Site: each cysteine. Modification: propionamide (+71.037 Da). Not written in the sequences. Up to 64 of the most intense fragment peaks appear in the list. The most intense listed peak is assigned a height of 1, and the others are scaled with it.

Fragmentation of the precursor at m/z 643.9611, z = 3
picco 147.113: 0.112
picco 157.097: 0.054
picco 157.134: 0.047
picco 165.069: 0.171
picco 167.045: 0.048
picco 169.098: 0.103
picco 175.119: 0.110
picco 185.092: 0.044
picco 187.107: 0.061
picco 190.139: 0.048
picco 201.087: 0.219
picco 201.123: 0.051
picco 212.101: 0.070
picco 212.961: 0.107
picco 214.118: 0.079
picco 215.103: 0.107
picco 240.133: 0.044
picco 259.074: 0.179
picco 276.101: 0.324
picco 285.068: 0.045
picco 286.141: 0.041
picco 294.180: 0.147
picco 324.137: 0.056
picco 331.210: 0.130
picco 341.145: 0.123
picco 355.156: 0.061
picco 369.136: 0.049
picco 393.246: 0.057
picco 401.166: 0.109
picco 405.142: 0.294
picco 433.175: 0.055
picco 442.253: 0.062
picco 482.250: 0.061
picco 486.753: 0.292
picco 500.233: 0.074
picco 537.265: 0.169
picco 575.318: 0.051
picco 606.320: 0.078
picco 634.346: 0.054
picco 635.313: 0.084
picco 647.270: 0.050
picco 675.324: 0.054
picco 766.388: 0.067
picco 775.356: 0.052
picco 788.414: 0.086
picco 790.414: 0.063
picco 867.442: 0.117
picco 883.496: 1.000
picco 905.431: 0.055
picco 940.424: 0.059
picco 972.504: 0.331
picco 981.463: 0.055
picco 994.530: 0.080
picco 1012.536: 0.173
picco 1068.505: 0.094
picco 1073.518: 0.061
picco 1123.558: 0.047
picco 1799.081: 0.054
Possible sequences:
  VN[Deamidated]GEVM[Oxidation]QSSNTNQMVFK [95%]
PTMs: deamidation on N2 and oxidation on M6 | Explained intensity: 16% | Backbone bonds with an ion: 10 of 16 | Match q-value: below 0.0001 | Protein match: Oxaloacetate tautomerase FAHD2A, mitochondrial (FAHD2A, F1MLX0) | Location: 239-255 | Taxon: Bos taurus | Neutral mass: 1928.861 Da | Residues the ladder does not order: V1-N2, G3-E4, Q7-S8, S9-N10, N12-M14
Peak labels: y_1 147.113 | a_2 187.107 | b_2 215.103 | y_2 294.180 | y_3 393.246 | b_4 401.166 | b_5 500.233 | y_5-NH3 635.313 | b_6 647.270 | y_6 766.388 | y_7 867.442 | y_9 1068.505

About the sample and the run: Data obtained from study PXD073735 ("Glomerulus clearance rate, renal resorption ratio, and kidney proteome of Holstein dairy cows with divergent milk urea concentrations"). Biological source: Bos taurus. Enzyme used for proteolysis: trypsin. The experiment used Q Exactive HF as its mass spectrometer.